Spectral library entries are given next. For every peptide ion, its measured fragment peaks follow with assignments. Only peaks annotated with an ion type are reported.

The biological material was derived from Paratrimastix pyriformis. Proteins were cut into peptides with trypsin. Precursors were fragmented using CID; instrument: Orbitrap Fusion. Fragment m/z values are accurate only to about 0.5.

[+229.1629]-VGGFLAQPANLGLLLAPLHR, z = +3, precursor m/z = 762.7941
522.29 / 71 "y4"
523.32 / 12 "y4 13C"
590.28 / 6 "b4"
593.36 / 48 "y5"
594.27 / 18 "y5 13C"
649.61 / 100 "b11^2+"
678.10 / 56 "b12^2+"
693.03 / 32 "y13^2+"
703.32 / 16 "b5"
706.40 / 35 "y6"
707.33 / 13 "y6 13C"
734.84 / 28 "b13^2+"
774.40 / 10 "b6"
847.69 / 14 "b15^2+"
902.53 / 70 "b7"
903.64 / 34 "b7 13C"
932.64 / 10 "y8"
989.63 / 18 "y9"
1070.71 / 6 "b9"
1216.81 / 7 "y11"
Confidence in the match: 99%

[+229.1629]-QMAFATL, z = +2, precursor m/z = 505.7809
233.18 / 13 "y2"
304.24 / 6 "y3"
451.24 / 3 "y4"
489.45 / 2 "b2"
496.75 / 100 "prec-H2O^2+"
560.22 / 8 "b3"
707.38 / 9 "b4"
778.35 / 23 "b5"
879.50 / 6 "b6"
Confidence in the match: 98%

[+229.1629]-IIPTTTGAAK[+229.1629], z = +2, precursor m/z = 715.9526
315.34 / 12 "a1"
343.32 / 34 "b1"
376.37 / 5 "y1"
428.34 / 6 "a2"
447.32 / 4 "y2"
456.37 / 48 "b2"
457.50 / 2 "b2 13C"
518.36 / 2 "y3"
575.30 / 6 "y4"
676.41 / 6 "y5"
706.94 / 7 "prec-H2O^2+"
755.46 / 3 "b5"
777.45 / 4 "y6"
856.52 / 2 "b6"
878.50 / 3 "y7"
913.61 / 1 "b7"
957.60 / 4 "y8-H2O"
975.67 / 100 "y8"
984.70 / 3 "b8"
1055.62 / 3 "b9"
1088.86 / 21 "y9"
Confidence in the match: 99%

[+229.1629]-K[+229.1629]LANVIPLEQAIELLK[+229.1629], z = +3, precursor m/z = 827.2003
376.28 / 34 "y1"
377.33 / 6 "y1 13C"
443.43 / 19 "b4^2+"
489.41 / 35 "y2"
490.38 / 8 "y2 13C"
493.02 / 43 "b5^2+"
549.62 / 100 "b6^2+"
602.41 / 21 "y3"
603.51 / 9 "y3 13C"
654.65 / 12 "b8^2+"
683.01 / 2 "y10-H2O^2+"
692.41 / 16 "y10^2+"
713.48 / 2 "y4-H2O"
719.23 / 23 "b9^2+"
731.39 / 36 "y4"
732.47 / 16 "y4 13C"
748.68 / 3 "y11^2+"
783.12 / 27 "b10^2+"
818.82 / 49 "b11^2+"
844.54 / 20 "y5"
845.62 / 9 "y5 13C"
875.42 / 50 "b12^2+"
890.61 / 3 "y14^2+"
915.60 / 11 "y6"
916.50 / 5 "y6 13C"
940.02 / 84 "b13^2+"
984.64 / 5 "b5"
985.75 / 4 "b5 13C"
996.61 / 73 "b14^2+"
1053.10 / 40 "b15^2+"
1097.82 / 39 "b6"
1098.79 / 22 "b6 13C"
1172.78 / 4 "y8"
1173.69 / 3 "y8 13C"
Confidence in the match: 99%

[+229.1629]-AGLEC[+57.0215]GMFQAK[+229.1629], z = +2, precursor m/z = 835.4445
273.38 / 6 "a1"
301.19 / 20 "b1"
358.22 / 21 "b2"
376.27 / 35 "y1"
443.36 / 19 "a3"
447.30 / 39 "y2"
471.40 / 31 "b3"
558.28 / 6 "y3-NH3"
575.31 / 31 "y3"
600.41 / 82 "b4"
722.41 / 46 "y4"
760.39 / 31 "b5"
817.42 / 26 "b6"
818.62 / 10 "b6 13C"
826.64 / 91 "prec-H2O^2+"
853.55 / 19 "y5"
910.52 / 41 "y6"
948.52 / 45 "b7"
949.61 / 5 "b7 13C"
1067.49 / 5 "a8"
1070.62 / 100 "y7"
1095.55 / 31 "b8"
1181.65 / 11 "y8-H2O"
1199.67 / 46 "y8"
1200.65 / 9 "y8 13C"
1223.66 / 51 "b9"
1294.74 / 39 "b10"
1295.90 / 9 "b10 13C"
1312.74 / 23 "y9"
1369.85 / 53 "y10"
Confidence in the match: 99%